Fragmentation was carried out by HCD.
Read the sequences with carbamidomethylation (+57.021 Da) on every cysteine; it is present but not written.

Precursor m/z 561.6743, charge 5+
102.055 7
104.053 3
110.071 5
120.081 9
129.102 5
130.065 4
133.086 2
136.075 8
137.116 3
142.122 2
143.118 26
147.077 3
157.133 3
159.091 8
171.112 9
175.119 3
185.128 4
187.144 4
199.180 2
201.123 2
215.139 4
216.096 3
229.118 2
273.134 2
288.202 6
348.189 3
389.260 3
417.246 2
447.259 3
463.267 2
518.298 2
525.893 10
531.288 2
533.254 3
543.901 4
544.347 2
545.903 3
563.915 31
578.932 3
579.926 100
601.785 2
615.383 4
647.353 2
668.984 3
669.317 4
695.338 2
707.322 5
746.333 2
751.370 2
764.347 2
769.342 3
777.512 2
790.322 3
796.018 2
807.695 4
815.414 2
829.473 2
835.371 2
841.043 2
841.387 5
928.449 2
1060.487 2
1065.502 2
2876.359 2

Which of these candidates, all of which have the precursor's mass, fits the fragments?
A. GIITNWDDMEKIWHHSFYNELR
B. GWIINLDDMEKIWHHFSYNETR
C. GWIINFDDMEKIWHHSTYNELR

Option A.

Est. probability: 0.99
Marked peaks: 102.055 (immonium E), 104.053 (immonium M), 110.071 (immonium H), 120.081 (immonium F), 136.075 (immonium Y), 143.118 (a(2)), 159.091 (immonium W), 171.112 (b(2)), 175.119 (y(1)), 288.202 (y(2)), 417.246 (y(3)), 531.288 (y(4)), 533.254 (y(8)^2+), 601.785 (y(9)^2+), 668.984 (y(15)^3+), 669.317 (y(15)^3+ 13C), 707.322 (y(16)^3+), 751.370 (y(11)^2+), 769.342 (y(17)^3+), 815.414 (y(12)^2+), 841.043 (y(19)^3+), 928.449 (y(7)), 1060.487 (y(16)^2+), 1065.502 (y(8))